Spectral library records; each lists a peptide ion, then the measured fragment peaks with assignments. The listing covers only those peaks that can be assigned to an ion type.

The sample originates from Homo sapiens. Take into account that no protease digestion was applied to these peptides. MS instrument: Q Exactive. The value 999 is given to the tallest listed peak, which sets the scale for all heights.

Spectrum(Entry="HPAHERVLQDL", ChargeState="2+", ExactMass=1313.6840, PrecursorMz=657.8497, mz_array=[235.119,247.129,288.145,306.155,357.177,525.781,743.441,872.484,1009.542,1068.568,1080.578,1165.583,1177.632,1183.594,1314.688], intensity_array=[318,19,243,21,22,16,53,88,635,52,604,150,999,267,754], ann=["b2","y2","b3-H2O","b3","y3-H2O","b9-H2O++","y6","y7","y8","b9","y9","b10-H2O","y10","b10","parent"])
How sure: 0.99